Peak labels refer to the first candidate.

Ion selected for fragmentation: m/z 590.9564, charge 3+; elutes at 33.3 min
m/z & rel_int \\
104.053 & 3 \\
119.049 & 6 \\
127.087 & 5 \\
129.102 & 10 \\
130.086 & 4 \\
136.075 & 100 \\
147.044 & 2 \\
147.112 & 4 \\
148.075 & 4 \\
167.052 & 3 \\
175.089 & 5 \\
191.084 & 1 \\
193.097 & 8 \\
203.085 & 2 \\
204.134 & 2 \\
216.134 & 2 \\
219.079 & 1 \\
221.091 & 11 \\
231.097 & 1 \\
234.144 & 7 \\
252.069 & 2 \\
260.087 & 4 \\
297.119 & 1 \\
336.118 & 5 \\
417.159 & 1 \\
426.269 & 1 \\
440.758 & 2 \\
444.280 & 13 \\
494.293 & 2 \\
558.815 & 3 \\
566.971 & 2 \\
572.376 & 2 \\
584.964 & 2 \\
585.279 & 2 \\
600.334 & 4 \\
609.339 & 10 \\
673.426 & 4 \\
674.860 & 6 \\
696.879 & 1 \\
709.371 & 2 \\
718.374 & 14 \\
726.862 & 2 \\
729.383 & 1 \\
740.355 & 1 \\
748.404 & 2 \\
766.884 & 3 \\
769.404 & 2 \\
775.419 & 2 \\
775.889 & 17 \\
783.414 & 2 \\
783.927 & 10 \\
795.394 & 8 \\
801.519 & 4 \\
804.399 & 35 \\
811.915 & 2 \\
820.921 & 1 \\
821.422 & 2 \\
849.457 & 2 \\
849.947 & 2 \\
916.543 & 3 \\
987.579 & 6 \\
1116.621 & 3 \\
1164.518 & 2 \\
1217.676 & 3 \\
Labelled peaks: {"147.112": "y1", "234.144": "y2", "444.280": "y4", "572.376": "y5", "673.426": "y6", "801.519": "y7", "916.543": "y8", "987.579": "y9", "494.293": "y9^2+", "1116.621": "y10", "558.815": "y10^2+", "1217.676": "y11", "609.339": "y11^2+", "674.860": "y12^2+", "718.374": "y13^2+", "775.889": "y14^2+", "804.399": "y15^2+", "221.091": "b2", "336.118": "b3", "129.102": "y1-H2O", "130.086": "y1-NH3", "216.134": "y2-H2O", "426.269": "y4-H2O", "600.334": "y11-H2O^2+", "709.371": "y13-H2O^2+", "766.884": "y14-H2O^2+", "795.394": "y15-H2O^2+", "193.097": "a2", "585.279": "prec-NH3^3+", "191.084": "int. SM-CO", "219.079": "int. SM", "231.097": "int. TE", "260.087": "int. GDS", "417.159": "int. TEAD", "104.053": "imm. M", "136.075": "imm. Y"}
Sequences that fit: {"YGDSMTEADKTKPLSK": "99%"}
Formula: C75H123N19O28S; Calculated monoisotopic mass: 1769.8506 Da; Mass error: -1.8 ppm; Matched intensity: 81%; Cleavages seen: 14 of 15; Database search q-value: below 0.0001; Organism: Homo sapiens; Measured neutral mass: 1769.847 Da; Residues whose order the peaks leave open: P13-L14

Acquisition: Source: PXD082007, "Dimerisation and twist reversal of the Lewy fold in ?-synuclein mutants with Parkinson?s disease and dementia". organism=Homo sapiens. Conditions of this sample: material: brain; extract: sarkosyl-insoluble fraction; clinical group: Parkinson's disease; method: label-free LC-MS/MS, Q Exactive Plus. Proteins were cut into peptides with trypsin. Fragmentation used: HCD.